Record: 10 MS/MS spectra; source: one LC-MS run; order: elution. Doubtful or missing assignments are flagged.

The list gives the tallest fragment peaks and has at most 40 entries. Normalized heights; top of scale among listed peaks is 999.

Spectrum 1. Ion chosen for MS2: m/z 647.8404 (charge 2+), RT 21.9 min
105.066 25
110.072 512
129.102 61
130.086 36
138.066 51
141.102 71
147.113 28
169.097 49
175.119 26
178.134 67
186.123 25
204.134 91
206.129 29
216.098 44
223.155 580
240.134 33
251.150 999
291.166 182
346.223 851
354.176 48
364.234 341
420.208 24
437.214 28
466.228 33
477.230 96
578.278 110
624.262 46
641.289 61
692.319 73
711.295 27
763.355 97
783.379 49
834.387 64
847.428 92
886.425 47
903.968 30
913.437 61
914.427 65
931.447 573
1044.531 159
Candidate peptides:
* HLIPAANTGESK(+57.02) (30%)
* HLIPAANTGE(+57.02)SK (15%)
The peaks do not settle the modification site.
Peak assignments, taking the likeliest candidate: 110.07 imm. H, 141.10 int(PA-CO), 169.10 int(PA), 186.12 y1-H2O, 204.13 y1, 216.10 int(NT), 223.16 a2, 240.13 int(PAA), 251.15 b2, 291.17 y2, 346.22 b3-H2O, 354.18 int(PAAN), 364.23 b3, 420.21 y3, 466.23 y9 2+, 477.23 y4, 578.28 y5, 692.32 y6, 763.36 y7, 834.39 y8, 913.44 y9-H2O, 914.43 y9-NH3, 931.45 y9, 1044.53 y10

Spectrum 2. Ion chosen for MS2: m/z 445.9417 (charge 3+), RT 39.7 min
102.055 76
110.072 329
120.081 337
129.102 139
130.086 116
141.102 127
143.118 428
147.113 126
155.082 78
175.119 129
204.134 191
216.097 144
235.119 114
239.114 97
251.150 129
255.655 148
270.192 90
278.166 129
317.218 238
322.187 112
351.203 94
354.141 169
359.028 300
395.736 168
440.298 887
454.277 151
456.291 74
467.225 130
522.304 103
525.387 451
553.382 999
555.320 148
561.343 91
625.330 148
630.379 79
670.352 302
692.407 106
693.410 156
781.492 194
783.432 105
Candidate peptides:
* RILGLLDTH(+57.02)LK (45%)
Peak assignments: 110.07 imm. H, 129.10 y1-H2O, 130.09 y1-NH3, 147.11 y1, 270.19 b2, 278.17 y4 2+, 440.30 b4, 454.28 y3, 525.39 a5, 553.38 b5, 555.32 y4, 670.35 y5, 781.49 b7, 783.43 y6

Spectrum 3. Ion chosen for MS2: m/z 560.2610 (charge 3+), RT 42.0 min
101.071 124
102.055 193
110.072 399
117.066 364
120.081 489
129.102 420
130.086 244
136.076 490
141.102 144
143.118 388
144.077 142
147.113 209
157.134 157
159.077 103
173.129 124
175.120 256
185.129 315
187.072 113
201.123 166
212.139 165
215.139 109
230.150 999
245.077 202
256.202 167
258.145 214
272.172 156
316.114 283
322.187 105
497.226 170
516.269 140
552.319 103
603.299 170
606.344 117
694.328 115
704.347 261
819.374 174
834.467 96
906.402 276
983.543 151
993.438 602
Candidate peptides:
* (+57.02)-SLEDALSSDTSGHFR (35%)
* SLE(+57.02)DALSSDTSGHFR (15%)
* SLED(+57.02)ALSSDTSGHFR (15%)
The peaks do not settle the modification site.
Peak assignments, taking the likeliest candidate: 102.06 imm. E, 110.07 imm. H, 117.07 a1, 120.08 imm. F, 157.13 int(AL-CO), 159.08 int(DA-CO), 173.13 int(LS-CO), 175.12 y1, 185.13 int(AL), 187.07 int(DA), 201.12 int(LS), 230.15 a2, 245.08 int(ED), 258.15 b2, 316.11 int(EDA), 322.19 y2, 497.23 y9 2+, 516.27 y4, 603.30 y5, 704.35 y6, 819.37 y7, 906.40 y8, 993.44 y9

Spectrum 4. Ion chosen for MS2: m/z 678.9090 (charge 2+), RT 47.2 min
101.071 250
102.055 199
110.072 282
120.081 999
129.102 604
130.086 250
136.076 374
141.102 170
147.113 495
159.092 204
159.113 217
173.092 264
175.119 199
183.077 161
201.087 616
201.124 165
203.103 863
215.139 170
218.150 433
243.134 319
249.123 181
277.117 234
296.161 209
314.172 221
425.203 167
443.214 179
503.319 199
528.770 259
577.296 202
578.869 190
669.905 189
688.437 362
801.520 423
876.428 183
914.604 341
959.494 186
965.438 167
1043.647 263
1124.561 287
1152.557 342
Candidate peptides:
* EALELLK(+57.02)TAIAK (90%)
Peak assignments: 102.06 a1, 129.10 y1-H2O, 130.09 y1-NH3, 147.11 y1, 173.09 a2, 183.08 b2-H2O, 201.09 b2, 201.12 y2-NH3, 215.14 int(LE-CO), 218.15 y2, 243.13 int(LE), 296.16 b3-H2O, 314.17 b3, 425.20 b4-H2O, 443.21 b4, 503.32 y5, 578.87 y10 2+, 669.91 parent-H2O 2+, 688.44 y6, 801.52 y7, 914.60 y8, 1043.65 y9

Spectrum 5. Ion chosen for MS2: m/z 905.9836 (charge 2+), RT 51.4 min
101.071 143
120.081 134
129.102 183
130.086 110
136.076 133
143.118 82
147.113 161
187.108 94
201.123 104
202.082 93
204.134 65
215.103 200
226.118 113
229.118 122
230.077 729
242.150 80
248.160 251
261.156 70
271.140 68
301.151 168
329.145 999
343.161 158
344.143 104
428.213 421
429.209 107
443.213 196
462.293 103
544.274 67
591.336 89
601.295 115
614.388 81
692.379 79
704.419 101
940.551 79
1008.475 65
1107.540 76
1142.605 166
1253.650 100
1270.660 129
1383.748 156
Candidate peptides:
* (+57.02)-GDVVLQSDHVIETLTK (70%)
Peak assignments: 101.07 imm. Q, 129.10 y1-H2O, 130.09 y1-NH3, 147.11 y1, 187.11 int(DV-CO), 202.08 a2, 215.10 int(DV), 230.08 b2, 242.15 int(LQ), 248.16 y2, 301.15 a3, 329.15 b3, 428.21 b4, 462.29 y4, 591.34 y5, 692.38 y12 2+, 704.42 y6, 940.55 y8, 1008.48 b9, 1107.54 b10, 1142.61 y10, 1270.66 y11, 1383.75 y12

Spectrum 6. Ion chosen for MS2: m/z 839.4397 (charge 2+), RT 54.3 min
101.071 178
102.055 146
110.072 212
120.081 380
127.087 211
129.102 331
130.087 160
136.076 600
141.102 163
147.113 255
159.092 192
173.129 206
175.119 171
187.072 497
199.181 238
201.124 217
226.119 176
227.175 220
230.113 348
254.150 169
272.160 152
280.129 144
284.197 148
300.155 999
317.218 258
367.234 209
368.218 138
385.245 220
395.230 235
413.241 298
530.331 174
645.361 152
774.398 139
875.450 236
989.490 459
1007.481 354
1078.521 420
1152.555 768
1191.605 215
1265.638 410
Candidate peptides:
* EGLLLYNTEN(+0.98)NVGLK (95%)
Peak assignments: 102.06 a1, 129.10 y1-H2O, 130.09 y1-NH3, 136.08 imm. Y, 147.11 y1, 187.07 b2, 199.18 int(LL-CO), 227.18 int(LL), 272.16 a3, 284.20 int(GLL), 300.16 b3, 317.22 y3, 385.25 a4, 395.23 b4-H2O, 413.24 b4, 530.33 y5, 645.36 y6, 774.40 y7, 875.45 y8, 989.49 y9, 1152.56 y10, 1265.64 y11

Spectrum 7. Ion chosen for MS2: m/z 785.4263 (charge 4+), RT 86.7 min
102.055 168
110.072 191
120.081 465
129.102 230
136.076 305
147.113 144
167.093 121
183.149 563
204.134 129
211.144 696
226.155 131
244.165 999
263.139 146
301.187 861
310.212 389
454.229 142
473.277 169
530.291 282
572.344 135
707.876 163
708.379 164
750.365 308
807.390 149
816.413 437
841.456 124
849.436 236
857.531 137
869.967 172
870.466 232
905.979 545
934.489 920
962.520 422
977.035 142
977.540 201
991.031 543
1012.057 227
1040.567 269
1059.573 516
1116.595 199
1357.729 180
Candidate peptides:
* FRIVLLDESFH(+57.02)PLNELVPLVYVEDPK (20%)
* FRIVLLDE(+57.02)SFHPLNELVPLVYVEDPK (10%)
The peaks do not settle the modification site.
Peak assignments, taking the likeliest candidate: 102.06 imm. E, 110.07 imm. H, 120.08 imm. F, 129.10 y1-H2O, 136.08 imm. Y, 147.11 y1, 183.15 int(PL-CO), 211.14 int(PL), 226.16 y2-H2O, 244.17 y2, 263.14 int(VY), 310.21 int(LVP), 454.23 int(PLNE), 473.28 int(PLVY), 530.29 y9 2+, 572.34 int(PLVYV), 707.88 b11 2+, 708.38 b11 2+ M+1, 750.37 y6, 849.44 y7, 857.53 b7, 869.97 b14 2+, 870.47 b14 2+ M+1, 934.49 b15 2+, 962.52 y8, 991.03 b16 2+, 1040.57 b17 2+, 1059.57 y9

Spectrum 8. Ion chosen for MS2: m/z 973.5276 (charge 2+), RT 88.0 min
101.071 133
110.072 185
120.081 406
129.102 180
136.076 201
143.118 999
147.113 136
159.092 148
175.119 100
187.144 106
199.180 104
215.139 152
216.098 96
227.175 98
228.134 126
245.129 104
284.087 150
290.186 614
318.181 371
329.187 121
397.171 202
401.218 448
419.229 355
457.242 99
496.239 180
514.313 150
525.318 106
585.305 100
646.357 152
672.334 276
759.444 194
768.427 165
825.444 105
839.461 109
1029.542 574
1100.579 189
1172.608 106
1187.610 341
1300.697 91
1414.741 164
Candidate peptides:
* (+57.02)-IFTLNLSAPFISQFYK (75%)
Peak assignments: 101.07 imm. Q, 120.08 imm. F, 129.10 y1-H2O, 136.08 imm. Y, 143.12 a1, 147.11 y1, 187.14 int(TL-CO), 215.14 int(TL), 216.10 int(SQ), 228.13 int(LN), 245.13 int(PF), 290.19 a2, 318.18 b2, 401.22 b3-H2O, 419.23 b3, 457.24 y3, 585.31 y4, 646.36 b5, 672.33 y5, 759.44 b6, 1029.54 y8, 1100.58 y9, 1187.61 y10, 1300.70 y11, 1414.74 y12

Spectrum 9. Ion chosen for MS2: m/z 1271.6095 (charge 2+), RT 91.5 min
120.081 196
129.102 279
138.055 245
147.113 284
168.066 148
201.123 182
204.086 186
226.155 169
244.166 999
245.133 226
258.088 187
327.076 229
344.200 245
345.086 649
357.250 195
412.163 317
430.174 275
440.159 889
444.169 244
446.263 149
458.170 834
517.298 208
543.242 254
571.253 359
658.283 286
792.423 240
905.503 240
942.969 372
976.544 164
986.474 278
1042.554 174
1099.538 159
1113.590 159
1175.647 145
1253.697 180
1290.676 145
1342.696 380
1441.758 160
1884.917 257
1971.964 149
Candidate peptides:
* C(+39.99)GGSLISPC(+57.02)WVASAAHC(+57.02)FIQLPK (70%)
Peak assignments: 120.08 imm. F, 129.10 y1-H2O, 147.11 y1, 201.12 int(SL), 226.16 y2-H2O, 244.17 y2, 258.09 int(PC(+57.02)), 327.08 b4-H2O, 345.09 b4, 357.25 y3, 430.17 a5, 440.16 b5-H2O, 444.17 int(PC(+57.02)W), 458.17 b5, 543.24 int(PC(+57.02)WV), 571.25 b6, 658.28 b7, 905.50 y7, 942.97 y16 2+, 986.47 y17 2+, 1042.55 y8, 1113.59 y9, 1342.70 y12, 1441.76 y13, 1884.92 y16, 1971.96 y17

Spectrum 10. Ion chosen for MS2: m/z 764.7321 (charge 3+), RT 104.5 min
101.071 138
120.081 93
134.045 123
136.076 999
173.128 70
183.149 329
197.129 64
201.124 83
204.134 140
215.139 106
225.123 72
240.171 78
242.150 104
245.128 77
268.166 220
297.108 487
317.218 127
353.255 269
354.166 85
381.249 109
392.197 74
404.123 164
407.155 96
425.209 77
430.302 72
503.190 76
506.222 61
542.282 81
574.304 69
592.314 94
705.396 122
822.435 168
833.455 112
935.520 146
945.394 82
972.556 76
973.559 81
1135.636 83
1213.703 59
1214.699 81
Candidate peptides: none found

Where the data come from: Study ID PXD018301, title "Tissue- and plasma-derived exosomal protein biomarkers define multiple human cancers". The study covers Homo sapiens and Mus musculus. The sample: strain: 4T1 (breast cancer cell line); material: exosomes from cell culture supernatant; extract: sequential ultracentrifugation, tryptic digest. Protein cleavage by trypsin. For these spectra the fragmentation method was HCD.